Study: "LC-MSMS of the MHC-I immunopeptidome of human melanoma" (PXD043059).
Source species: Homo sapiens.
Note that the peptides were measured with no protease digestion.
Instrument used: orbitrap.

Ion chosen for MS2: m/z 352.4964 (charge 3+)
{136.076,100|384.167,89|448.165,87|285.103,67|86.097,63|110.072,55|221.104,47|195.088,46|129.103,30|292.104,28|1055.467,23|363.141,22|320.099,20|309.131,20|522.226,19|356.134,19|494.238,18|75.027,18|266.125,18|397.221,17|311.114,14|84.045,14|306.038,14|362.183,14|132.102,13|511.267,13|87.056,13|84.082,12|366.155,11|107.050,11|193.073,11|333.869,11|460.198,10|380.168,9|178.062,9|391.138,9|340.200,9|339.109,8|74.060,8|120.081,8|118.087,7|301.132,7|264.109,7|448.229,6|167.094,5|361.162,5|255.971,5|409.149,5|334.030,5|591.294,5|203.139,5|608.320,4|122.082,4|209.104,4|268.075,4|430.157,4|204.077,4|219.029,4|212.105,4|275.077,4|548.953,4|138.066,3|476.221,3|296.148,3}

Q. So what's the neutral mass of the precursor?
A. By the relation M = (m/z − 1.00728) × 3, M is 1054.467 Da.

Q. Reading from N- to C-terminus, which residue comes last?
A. Leucine or isoleucine [L/I].

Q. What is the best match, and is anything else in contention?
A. M[+15.9949]HYPNGHAI
P(correct): 99%
Also possible: -

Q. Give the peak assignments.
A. 136.076 immonium Y, 384.167 b3-CH4SO, 448.165 b3, 285.103 b2, 86.097 immonium L/I, 110.072 immonium H, 221.104 b2-CH4SO, 195.088 int GH, 309.131 int NGH, 494.238 y5-NH3, 266.125 int GHA, 397.221 y4, 132.102 y1, 511.267 y5, 87.056 immonium N, 380.168 int NGHA, 340.200 y3, 301.132 int HY, 264.109 b4-H2O(2+), 167.094 int GH-CO, 591.294 y6-NH3, 203.139 y2, 608.320 y6, 209.104 int HA, 430.157 b3-H2O, 212.105 int PN, 296.148 y6-NH3(2+)

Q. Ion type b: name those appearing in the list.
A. b2 and b3.

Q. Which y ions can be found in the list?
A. y1, y2, y3, y4, y5 and y6.

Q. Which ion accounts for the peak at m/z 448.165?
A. mz=448.165; ion=b3; description=the first 3 residues (MHY), charge 1+